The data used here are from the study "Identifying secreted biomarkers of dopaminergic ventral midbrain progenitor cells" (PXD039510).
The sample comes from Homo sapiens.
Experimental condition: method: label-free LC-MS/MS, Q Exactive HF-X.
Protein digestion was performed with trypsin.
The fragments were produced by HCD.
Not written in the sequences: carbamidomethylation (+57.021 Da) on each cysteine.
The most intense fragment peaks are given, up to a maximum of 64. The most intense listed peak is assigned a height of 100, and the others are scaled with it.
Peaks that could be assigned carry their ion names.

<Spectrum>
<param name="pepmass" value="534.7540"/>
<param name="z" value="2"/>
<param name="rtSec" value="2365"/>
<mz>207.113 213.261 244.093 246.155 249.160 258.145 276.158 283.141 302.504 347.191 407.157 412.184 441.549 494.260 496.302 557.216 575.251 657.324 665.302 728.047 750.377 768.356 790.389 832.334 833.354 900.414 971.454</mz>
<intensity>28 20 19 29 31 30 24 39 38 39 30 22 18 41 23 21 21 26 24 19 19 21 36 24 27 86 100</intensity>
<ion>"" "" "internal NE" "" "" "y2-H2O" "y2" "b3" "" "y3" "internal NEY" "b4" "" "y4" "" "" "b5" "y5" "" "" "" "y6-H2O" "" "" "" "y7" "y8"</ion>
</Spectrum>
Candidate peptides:
* PANEYFAEK (almost certain, 99%)
Modifications: none
Monoisotopic mass: 1067.4924 Da
Precursor mass error: +1.0 ppm
Backbone bonds with an ion: 7 of 8
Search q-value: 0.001
Protein match: A disintegrin and metalloproteinase with thrombospondin motifs 7 (ADAMTS7, Q9UKP4)
Position in protein: 635-643
Species: Homo sapiens
Precursor neutral mass: 1067.493 Da
Order taken from the database: E8-K9